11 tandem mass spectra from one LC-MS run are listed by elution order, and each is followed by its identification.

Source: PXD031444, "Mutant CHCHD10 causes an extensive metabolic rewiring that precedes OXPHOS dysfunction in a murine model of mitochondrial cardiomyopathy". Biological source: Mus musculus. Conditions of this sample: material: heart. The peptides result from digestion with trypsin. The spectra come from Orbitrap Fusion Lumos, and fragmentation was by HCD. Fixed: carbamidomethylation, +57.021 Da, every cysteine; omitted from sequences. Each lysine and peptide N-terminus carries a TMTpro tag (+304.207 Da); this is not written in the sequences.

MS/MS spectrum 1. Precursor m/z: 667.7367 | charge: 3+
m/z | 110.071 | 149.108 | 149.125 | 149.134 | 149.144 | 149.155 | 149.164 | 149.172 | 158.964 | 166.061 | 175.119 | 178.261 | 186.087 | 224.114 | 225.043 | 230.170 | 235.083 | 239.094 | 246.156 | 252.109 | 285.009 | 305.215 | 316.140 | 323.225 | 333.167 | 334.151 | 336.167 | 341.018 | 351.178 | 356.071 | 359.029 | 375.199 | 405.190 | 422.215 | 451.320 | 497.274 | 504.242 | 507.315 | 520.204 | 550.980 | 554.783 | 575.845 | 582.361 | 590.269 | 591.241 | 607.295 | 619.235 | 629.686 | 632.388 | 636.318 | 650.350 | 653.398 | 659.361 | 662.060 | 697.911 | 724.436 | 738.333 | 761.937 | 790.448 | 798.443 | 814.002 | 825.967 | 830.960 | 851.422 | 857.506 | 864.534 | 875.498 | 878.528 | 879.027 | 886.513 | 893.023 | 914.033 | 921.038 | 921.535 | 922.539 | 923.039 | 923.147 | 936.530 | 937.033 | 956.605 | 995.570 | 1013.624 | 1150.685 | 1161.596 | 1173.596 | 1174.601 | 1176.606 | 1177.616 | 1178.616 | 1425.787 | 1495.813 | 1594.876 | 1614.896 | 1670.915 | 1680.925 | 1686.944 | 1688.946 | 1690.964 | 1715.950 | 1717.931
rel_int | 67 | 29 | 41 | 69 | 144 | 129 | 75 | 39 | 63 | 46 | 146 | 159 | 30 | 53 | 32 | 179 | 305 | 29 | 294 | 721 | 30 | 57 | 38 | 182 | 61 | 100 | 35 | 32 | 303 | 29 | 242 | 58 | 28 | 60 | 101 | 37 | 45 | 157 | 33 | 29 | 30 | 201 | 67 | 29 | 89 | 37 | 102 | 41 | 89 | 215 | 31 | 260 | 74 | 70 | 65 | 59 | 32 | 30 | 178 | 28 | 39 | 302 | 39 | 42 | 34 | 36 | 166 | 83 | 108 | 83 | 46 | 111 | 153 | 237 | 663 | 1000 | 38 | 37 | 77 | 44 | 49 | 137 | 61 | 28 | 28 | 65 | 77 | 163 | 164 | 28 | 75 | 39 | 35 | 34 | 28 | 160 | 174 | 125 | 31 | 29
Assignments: y1 +R = 175.119, y2 +A = 246.156, y3 +E = 375.199, y4 +E = 504.242, b6++ = 814.002, b7++ +E = 878.528, b8++ +A = 914.033, parent-NH3+++ = 662.060, cleaved tag = 305.215, b7++ iso1 = 879.027
Peptide call: KKQAEEEAR, 0.90
Explained intensity: 9%

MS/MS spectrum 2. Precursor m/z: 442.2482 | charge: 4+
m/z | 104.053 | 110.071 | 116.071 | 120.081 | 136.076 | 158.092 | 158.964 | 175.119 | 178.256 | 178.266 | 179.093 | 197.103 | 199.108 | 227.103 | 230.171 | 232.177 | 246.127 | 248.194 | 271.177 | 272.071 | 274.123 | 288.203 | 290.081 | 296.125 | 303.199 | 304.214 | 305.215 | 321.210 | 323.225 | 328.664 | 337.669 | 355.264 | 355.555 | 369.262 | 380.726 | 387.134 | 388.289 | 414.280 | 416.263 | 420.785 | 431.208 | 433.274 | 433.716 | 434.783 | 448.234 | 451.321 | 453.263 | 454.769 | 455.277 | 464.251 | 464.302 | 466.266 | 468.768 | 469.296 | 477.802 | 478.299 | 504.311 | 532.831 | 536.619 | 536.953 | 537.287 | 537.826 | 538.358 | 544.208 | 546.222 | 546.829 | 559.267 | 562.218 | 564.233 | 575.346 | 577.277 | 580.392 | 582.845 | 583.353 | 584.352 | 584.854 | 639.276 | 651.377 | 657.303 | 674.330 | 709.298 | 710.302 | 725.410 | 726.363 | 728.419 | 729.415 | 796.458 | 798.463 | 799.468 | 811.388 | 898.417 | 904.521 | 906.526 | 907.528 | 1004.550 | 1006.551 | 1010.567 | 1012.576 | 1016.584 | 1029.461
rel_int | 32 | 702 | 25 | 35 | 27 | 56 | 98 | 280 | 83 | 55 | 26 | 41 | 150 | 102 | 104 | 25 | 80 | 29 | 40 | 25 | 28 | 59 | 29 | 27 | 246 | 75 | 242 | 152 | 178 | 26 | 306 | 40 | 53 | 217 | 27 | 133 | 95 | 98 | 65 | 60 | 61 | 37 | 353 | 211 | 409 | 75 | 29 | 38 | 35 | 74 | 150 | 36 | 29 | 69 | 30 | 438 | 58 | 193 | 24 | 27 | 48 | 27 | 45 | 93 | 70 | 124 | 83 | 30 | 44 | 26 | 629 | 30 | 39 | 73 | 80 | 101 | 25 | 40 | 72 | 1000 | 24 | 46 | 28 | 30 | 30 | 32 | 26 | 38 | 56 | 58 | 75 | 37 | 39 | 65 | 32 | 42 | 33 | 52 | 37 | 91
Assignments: y1 +R = 175.119, y2 +I = 288.203, y3 +C = 448.234, y4 +E = 577.277, y5 +P = 674.330, y5++ = 337.669, y6 +H = 811.388, y7 +S = 898.417, y8 +M = 1029.461, b1++ +K = 369.262, b2++ +M = 434.783, b3++ +S = 478.299, b4++ +H = 546.829, y1-NH3 = 158.092, y2-NH3 = 271.177, y3-NH3 = 431.208, y4-H2O = 559.267, y5-NH3 = 657.303, y5-H2O++ = 328.664, b3-H2O++ = 469.296, b4-H2O++ = 537.826, internal PE-CO = 199.108, internal PE = 227.103, internal CI-CO = 246.127, internal EC-H2O = 272.071, internal CI = 274.123, internal EC = 290.081, internal PEC = 387.134, Imm-M = 104.053, Imm-H = 110.071, cleaved tag = 305.215
Peptide call: KMSHPECIR, 0.99
Explained intensity: 58%

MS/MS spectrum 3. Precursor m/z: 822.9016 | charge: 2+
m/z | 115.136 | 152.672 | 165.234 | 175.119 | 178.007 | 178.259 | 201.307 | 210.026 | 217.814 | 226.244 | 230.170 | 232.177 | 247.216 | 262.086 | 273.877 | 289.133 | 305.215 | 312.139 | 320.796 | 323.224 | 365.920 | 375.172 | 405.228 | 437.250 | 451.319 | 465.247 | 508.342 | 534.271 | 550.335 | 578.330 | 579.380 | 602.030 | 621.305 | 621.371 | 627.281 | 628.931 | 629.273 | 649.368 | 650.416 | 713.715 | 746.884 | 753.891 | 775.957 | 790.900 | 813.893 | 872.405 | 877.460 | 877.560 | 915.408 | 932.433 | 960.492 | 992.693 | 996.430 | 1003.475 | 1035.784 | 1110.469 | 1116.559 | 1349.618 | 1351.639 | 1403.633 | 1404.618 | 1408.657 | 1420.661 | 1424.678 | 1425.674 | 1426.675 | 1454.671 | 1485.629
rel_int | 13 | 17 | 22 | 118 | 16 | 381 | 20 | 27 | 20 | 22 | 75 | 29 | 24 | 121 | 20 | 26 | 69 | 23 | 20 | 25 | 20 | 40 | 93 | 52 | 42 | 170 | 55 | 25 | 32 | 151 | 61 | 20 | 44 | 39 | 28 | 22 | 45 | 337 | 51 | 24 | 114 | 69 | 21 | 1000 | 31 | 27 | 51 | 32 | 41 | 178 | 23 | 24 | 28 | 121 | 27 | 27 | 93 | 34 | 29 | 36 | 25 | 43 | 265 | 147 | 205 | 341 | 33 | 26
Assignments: y1 +R = 175.119, y3 +VM = 405.228, y4 +E = 534.271, y5 +S = 621.305, y8 +PMM[Oxidation] = 996.430, b1 +C = 465.247, b2 +L = 578.330, b3 +A = 649.368, b5 +PM = 877.460, y2-NH3 = 289.133, y8-CH4SO = 932.433, y9-CH4SO = 1003.475, y10-CH4SO = 1116.559, b6-CH4SO = 960.492, a1 = 437.250, a2 = 550.335, a3 = 621.371, parent-CH4SO++ = 790.900, parent-H2O++ = 813.893, cleaved tag = 305.215
Peptide call: CLAPMM[Oxidation]SEVMR, 0.95; or CLAPM[Oxidation]MSEVMR, 0.05
The peaks do not settle the modification site.
Explained intensity: 48%

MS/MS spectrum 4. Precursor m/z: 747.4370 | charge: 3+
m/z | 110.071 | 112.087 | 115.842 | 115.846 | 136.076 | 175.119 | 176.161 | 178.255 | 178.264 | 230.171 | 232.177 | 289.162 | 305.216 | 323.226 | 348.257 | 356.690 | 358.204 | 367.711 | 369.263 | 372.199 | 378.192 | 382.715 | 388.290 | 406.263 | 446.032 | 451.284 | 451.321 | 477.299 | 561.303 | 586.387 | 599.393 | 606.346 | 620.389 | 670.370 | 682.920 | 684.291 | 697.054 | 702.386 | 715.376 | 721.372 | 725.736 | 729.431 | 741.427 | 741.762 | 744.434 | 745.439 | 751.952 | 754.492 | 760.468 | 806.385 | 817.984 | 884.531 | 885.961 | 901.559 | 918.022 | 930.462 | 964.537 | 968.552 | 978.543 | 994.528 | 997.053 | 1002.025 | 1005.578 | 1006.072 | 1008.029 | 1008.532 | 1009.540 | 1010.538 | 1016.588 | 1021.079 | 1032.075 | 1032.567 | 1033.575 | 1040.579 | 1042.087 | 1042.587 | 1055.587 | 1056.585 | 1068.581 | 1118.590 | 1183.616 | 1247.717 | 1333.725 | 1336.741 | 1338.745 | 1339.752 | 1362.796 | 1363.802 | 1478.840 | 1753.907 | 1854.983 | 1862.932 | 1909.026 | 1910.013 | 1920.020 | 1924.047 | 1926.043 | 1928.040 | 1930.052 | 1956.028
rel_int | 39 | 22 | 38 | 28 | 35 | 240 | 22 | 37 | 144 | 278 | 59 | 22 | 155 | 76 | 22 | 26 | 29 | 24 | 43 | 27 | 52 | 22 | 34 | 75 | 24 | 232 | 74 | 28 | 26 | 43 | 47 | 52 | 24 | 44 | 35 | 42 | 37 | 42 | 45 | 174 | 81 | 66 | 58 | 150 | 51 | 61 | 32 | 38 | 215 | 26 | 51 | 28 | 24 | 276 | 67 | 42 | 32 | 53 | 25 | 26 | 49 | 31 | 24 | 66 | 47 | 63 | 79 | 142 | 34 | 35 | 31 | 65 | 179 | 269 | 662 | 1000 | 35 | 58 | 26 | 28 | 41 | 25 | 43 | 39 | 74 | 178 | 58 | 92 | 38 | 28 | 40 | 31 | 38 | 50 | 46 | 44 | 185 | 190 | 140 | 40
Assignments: y1 +R = 175.119, y3 +FK = 754.492, y4 +F = 901.559, y4++ = 451.284, y5 +D = 1016.588, y7++ +AK = 760.468, y8++ +D = 817.984, y10++ +AE = 918.022, b1 +T = 406.263, b2 +A = 477.299, b3 +E = 606.346, b4 +D = 721.372, b7 +AKD = 1339.752, b7++ = 670.370, y4-NH3 = 884.531, y7-NH3++ = 751.952, parent-H2O+++ = 741.427, parent-NH3+++ = 741.762, Imm-R-NH3 = 112.087, cleaved tag = 305.216
Peptide call: TAEDAKDFFKR, 0.99
Explained intensity: 26%

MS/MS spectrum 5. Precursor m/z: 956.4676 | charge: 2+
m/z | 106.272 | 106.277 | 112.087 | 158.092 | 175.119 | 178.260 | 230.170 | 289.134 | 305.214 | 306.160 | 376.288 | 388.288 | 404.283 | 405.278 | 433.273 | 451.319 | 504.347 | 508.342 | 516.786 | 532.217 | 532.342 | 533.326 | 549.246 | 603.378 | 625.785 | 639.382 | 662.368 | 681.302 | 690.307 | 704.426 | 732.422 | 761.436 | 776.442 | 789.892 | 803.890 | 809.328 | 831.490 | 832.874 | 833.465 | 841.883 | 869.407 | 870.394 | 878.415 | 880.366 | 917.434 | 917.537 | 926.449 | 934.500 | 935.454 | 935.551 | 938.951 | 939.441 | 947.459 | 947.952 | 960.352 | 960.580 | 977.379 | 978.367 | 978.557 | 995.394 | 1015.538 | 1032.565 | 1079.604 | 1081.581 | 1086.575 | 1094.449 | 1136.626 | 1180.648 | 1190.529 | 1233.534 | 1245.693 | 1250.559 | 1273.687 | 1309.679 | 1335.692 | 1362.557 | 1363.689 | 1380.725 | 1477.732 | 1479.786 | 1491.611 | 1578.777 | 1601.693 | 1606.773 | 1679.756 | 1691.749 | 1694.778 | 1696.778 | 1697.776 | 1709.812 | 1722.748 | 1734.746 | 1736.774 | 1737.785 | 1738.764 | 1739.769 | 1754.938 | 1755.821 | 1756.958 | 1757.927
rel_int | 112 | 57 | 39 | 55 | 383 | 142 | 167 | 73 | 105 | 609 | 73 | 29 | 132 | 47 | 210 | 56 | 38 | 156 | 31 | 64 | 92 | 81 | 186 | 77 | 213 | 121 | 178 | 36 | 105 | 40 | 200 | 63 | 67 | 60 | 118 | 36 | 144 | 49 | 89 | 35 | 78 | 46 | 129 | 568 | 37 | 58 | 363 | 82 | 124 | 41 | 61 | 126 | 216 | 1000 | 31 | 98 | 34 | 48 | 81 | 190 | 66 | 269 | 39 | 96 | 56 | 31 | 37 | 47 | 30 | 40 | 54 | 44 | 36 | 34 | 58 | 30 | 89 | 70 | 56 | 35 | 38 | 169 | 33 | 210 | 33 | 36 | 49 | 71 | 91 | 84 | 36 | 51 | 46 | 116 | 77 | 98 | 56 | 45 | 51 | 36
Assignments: y1 +R = 175.119, y2 +M = 306.160, y4 +NE = 549.246, y6 +ME = 809.328, y7 +A = 880.366, y8 +D = 995.394, y10 +VR = 1250.559, y10++ = 625.785, y11++ +E = 690.307, b1 +V = 404.283, b2 +E = 533.326, b3 +E = 662.368, b4 +V = 761.436, b5 +R = 917.537, b6 +D = 1032.565, b6++ = 516.786, b9 +AME = 1363.689, b10 +N = 1477.732, b11 +E = 1606.773, b11++ = 803.890, b12++ +M = 869.407, y1-NH3 = 158.092, y2-NH3 = 289.134, y4-NH3 = 532.217, y8-H2O = 977.379, y8-NH3 = 978.367, y10-NH3 = 1233.534, y11-H2O++ = 681.302, y12-NH3 = 1491.611, b6-NH3 = 1015.538, b7-NH3 = 1086.575, a1 = 376.288, a9 = 1335.692, a11 = 1578.777, parent-H2O++ = 947.459, parent-NH3++ = 947.952, Imm-R-NH3 = 112.087, cleaved tag = 305.214
Peptide call: VEEVRDAMENEMR, 0.99
Explained intensity: 55%

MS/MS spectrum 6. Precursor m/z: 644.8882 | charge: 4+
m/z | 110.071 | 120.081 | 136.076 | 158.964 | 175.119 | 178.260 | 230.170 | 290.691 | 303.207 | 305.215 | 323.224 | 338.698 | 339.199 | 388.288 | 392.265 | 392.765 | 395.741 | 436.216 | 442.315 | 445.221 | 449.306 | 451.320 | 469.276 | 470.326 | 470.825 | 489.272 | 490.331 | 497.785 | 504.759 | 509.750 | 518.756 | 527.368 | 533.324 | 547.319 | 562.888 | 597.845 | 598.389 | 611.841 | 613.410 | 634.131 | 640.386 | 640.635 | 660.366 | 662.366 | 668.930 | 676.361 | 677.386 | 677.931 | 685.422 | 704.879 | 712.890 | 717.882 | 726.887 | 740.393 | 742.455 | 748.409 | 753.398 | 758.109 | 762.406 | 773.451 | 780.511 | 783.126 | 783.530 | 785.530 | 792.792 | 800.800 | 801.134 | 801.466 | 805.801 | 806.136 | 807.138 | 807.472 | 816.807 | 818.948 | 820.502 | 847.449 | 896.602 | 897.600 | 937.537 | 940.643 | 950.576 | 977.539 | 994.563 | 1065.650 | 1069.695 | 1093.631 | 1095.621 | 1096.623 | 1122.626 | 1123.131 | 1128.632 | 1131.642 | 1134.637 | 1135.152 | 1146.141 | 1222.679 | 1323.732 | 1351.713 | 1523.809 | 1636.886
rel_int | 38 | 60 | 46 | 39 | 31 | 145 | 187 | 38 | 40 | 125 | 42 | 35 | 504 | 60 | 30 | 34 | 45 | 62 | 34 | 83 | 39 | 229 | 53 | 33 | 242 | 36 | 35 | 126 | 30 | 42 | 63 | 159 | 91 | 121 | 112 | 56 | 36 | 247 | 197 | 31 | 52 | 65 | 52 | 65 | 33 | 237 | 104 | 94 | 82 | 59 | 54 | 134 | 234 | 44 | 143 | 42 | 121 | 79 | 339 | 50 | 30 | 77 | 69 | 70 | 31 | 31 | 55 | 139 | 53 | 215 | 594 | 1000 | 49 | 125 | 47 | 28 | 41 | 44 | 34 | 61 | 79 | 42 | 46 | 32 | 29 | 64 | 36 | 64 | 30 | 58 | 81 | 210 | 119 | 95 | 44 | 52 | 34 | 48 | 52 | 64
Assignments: y1 +K = 451.320, y2++ +K = 442.315, y3 +G = 940.643, y3++ = 470.825, y4++ +I = 527.368, y5++ +A = 562.888, y6++ +T = 613.410, y7++ +E = 677.931, y8++ +E = 742.455, y10++ +GV = 820.502, y12++ +IF = 950.576, b3 +RTD = 677.386, b3++ = 339.199, b4++ +I = 395.741, b5 +F = 937.537, b5++ = 469.276, b6 +G = 994.563, b6++ = 497.785, b7 +V = 1093.631, b7++ = 547.319, b8 +E = 1222.679, b8++ = 611.841, b9 +E = 1351.713, b9++ = 676.361, b10++ +T = 726.887, b11 +A = 1523.809, b11++ = 762.406, b12 +I = 1636.886, b12++ = 818.948, b13++ +G = 847.449, y7-H2O++ = 668.930, b3-NH3 = 660.366, b4-NH3 = 773.451, b6-NH3 = 977.539, b6-NH3++ = 489.272, b10-H2O++ = 717.882, b11-H2O++ = 753.398, parent-H2O++++ = 640.386, parent-NH3++++ = 640.635, internal GK = 490.331, Imm-F = 120.081, cleaved tag = 305.215
Peptide call: RTDIFGVEETAIGKK, 0.99
Explained intensity: 48%

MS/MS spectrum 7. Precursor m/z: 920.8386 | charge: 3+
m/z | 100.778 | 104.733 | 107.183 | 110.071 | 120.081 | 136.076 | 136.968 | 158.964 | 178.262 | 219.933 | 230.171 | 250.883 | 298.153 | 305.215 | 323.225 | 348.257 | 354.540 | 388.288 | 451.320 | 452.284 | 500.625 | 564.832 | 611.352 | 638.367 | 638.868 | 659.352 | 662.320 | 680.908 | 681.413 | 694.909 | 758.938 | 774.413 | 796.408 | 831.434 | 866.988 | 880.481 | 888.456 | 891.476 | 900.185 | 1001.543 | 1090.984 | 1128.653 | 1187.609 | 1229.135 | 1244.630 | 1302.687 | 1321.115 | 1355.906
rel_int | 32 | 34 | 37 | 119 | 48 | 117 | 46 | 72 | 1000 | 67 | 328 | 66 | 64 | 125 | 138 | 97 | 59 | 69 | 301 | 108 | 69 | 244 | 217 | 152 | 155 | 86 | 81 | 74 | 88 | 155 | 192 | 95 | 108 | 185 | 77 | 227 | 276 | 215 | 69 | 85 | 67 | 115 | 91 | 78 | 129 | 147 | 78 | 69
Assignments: y1 +K = 451.320, y2 +C = 611.352, y3 +Y = 774.413, y4 +G = 831.434, y5 +G = 888.456, y6 +I = 1001.543, y8 +GE = 1187.609, y9 +G = 1244.630, b1 +F = 452.284, b4 +KED = 1128.653, b4++ = 564.832, b5++ +F = 638.367, b6++ +L = 694.909, b7++ +Q = 758.938, b10++ +GGE = 880.481, Imm-F = 120.081, Imm-Y = 136.076, cleaved tag = 305.215, b5++ iso1 = 638.868
Peptide call: FKEDFLQGGEIGGYCK, 0.99
Explained intensity: 46%

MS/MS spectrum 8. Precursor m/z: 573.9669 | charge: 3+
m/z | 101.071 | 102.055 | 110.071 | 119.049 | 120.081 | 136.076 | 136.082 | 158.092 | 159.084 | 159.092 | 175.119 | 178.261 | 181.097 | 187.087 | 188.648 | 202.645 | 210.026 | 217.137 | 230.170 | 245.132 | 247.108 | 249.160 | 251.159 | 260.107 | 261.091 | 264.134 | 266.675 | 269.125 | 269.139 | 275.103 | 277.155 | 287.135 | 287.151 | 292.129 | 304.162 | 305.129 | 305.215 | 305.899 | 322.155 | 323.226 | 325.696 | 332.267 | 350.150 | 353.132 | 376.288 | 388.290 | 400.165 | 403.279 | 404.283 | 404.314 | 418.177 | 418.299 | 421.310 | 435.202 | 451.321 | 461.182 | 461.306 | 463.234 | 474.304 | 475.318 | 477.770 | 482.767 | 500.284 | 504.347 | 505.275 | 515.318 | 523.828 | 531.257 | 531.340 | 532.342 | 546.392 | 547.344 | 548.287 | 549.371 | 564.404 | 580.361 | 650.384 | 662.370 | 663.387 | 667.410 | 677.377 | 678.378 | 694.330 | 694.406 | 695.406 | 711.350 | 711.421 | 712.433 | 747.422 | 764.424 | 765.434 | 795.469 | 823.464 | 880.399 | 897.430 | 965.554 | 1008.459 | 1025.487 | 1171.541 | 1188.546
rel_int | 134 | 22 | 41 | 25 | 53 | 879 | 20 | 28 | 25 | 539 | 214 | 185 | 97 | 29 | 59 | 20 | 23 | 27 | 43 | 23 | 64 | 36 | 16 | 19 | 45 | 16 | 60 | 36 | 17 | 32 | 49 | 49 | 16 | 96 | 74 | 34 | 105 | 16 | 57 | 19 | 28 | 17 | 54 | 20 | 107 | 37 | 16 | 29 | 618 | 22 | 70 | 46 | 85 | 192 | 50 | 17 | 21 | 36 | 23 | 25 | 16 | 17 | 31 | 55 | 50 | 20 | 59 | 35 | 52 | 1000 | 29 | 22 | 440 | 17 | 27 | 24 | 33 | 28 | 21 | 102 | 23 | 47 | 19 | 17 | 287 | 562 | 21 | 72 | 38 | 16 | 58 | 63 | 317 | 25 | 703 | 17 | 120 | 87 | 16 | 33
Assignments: y1 +R = 175.119, y2 +E = 304.162, y3 +M = 435.202, y4 +L = 548.287, y5 +Y = 711.350, y6 +W = 897.430, y7 +Q = 1025.487, y8 +Y = 1188.546, b1 +V = 404.283, b2 +Q = 532.342, b3 +Y = 695.406, b4 +Q = 823.464, y1-NH3 = 158.092, y2-NH3 = 287.135, y3-NH3 = 418.177, y4-NH3 = 531.257, y5-NH3 = 694.330, y6-NH3 = 880.399, y7-NH3 = 1008.459, b2-NH3 = 515.318, b3-NH3 = 678.378, a1 = 376.288, a2 = 504.347, a3 = 667.410, a4 = 795.469, internal LM-CO = 217.137, internal LM = 245.132, internal YL-CO = 249.160, internal ME = 261.091, internal QY-CO = 264.134, internal YL = 277.155, internal QY = 292.129, internal WY-CO = 322.155, internal WY = 350.150, internal WYL = 463.234, Imm-Q = 101.071, Imm-E = 102.055, Imm-Y = 136.076, Imm-W = 159.092, cleaved tag = 305.215
Peptide call: VQYQWYLMER, 0.99
Explained intensity: 78%

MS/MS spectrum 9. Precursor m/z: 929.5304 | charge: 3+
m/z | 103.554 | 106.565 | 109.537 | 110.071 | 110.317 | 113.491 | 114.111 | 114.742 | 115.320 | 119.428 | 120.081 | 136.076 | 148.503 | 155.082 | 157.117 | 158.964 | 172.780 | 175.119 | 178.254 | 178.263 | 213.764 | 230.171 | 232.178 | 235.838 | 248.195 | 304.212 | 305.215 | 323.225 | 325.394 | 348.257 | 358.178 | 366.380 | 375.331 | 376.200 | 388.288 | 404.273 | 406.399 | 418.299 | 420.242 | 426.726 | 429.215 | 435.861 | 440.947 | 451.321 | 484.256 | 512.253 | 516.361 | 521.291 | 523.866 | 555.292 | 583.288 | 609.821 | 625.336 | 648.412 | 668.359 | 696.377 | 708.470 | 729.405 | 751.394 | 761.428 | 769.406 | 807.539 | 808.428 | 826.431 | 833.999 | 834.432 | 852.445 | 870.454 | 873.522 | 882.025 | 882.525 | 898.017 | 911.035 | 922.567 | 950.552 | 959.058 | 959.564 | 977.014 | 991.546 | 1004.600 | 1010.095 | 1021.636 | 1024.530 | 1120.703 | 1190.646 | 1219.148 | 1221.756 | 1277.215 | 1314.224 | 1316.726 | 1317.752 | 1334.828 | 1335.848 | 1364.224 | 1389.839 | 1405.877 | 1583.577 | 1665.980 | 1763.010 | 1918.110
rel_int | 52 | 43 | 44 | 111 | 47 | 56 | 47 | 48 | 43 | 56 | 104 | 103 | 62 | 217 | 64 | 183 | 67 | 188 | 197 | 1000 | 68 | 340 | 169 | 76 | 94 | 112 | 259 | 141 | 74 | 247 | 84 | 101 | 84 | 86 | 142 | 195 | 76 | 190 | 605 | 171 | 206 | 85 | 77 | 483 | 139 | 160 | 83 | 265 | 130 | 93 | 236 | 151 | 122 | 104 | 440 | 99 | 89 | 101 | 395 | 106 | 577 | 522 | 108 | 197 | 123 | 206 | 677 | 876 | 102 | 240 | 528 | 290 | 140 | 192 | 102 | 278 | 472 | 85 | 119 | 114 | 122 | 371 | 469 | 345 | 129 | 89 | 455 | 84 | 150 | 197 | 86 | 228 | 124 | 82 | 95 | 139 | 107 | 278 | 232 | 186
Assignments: y1 +R = 175.119, y2++ +K = 304.212, y3 +T = 708.470, y4 +V = 807.539, y4++ = 404.273, y5 +D = 922.567, y6 +V = 1021.636, y7 +V = 1120.703, y8 +T = 1221.756, y9 +L = 1334.828, y10 +A = 1405.877, y12 +PY = 1665.980, y13++ +P = 882.025, y15++ +PG = 959.058, b1 +D = 420.242, b2 +T = 521.291, b3 +F = 668.359, b4 +T = 769.406, b5 +T = 870.454, b7 +PG = 1024.530, y6-NH3 = 1004.600, y15-NH3++ = 950.552, b4-H2O = 751.394, b5-H2O = 852.445, internal PG = 155.082, internal PPY = 358.178, internal PPYA = 429.215, internal PGPPY = 512.253, internal PGPPYA = 583.288, Imm-F = 120.081, Imm-Y = 136.076, cleaved tag = 305.215, y15++ iso1 = 959.564
Peptide call: DTFTTPGPPYALTVVDVTKR, 0.99
Explained intensity: 51%

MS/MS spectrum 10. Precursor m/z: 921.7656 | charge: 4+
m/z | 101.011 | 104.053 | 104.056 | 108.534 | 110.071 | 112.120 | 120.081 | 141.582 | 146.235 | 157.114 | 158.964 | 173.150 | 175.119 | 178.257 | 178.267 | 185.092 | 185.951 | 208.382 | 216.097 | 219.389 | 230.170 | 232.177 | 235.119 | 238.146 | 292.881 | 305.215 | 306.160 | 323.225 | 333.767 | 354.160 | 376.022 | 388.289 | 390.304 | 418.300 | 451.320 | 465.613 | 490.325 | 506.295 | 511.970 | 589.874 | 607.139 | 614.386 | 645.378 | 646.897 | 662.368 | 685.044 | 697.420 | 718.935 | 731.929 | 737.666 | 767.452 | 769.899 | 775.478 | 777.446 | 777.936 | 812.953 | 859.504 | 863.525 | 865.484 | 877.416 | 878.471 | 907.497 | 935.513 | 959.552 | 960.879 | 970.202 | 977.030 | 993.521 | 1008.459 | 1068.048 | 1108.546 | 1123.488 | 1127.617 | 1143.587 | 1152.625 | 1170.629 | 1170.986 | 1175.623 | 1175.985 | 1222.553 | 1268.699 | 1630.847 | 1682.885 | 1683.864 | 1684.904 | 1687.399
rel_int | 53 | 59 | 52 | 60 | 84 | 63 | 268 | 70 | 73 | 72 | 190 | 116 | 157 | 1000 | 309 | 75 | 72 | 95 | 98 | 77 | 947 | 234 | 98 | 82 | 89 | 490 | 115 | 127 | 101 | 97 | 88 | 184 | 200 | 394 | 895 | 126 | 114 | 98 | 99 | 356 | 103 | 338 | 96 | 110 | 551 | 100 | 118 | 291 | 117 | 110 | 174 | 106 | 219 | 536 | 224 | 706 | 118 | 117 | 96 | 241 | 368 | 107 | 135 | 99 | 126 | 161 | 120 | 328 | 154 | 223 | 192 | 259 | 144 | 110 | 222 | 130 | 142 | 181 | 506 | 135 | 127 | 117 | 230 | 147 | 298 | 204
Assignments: y1 +K = 451.320, y2 +Y = 614.386, y3 +Y = 777.446, y5 +SE = 993.521, y6 +D = 1108.546, y12++ = 1068.048, b1 +I = 418.300, b3 +ED = 662.368, b7++ = 718.935, b8++ +L = 775.478, b14+++ = 859.504, a1 = 390.304, Imm-F = 120.081, cleaved tag = 305.215
Peptide call: IEDQTKLLGFFKNEDSEYYK, 0.90
Explained intensity: 29%

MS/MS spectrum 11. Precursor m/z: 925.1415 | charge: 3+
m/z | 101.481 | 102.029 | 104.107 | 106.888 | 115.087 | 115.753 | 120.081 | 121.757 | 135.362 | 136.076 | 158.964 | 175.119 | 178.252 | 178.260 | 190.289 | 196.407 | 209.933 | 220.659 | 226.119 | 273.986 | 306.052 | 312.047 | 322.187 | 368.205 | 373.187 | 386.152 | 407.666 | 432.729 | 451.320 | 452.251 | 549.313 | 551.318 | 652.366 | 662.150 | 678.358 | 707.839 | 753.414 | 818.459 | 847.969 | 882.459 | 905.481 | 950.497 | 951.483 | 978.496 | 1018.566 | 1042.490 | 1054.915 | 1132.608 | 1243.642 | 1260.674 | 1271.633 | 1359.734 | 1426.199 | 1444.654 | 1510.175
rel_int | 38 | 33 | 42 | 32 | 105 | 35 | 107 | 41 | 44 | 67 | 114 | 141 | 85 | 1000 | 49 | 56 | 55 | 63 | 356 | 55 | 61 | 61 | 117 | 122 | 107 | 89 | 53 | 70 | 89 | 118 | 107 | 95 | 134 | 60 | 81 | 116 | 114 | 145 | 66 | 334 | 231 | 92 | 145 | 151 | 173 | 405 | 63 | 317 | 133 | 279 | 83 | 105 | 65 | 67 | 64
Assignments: y1 +R = 175.119, y2 +F = 322.187, y4 +NL = 549.313, y5 +E = 678.358, y7 +NI = 905.481, y8 +I = 1018.566, y9 +N = 1132.608, y10 +Q = 1260.674, y11 +V = 1359.734, b1 +M[Oxidation] = 452.251, b2 +V = 551.318, b3 +T = 652.366, b4 +T = 753.414, b5 +E = 882.459, b6 +C = 1042.490, y10-NH3 = 1243.642, b5-CH4SO = 818.459, internal PQ = 226.119, internal PQF = 373.187, internal CPQ = 386.152, Imm-F = 120.081
Peptide call: M[Oxidation]VTTECPQFVQNINIENLFR, 0.99
Explained intensity: 52%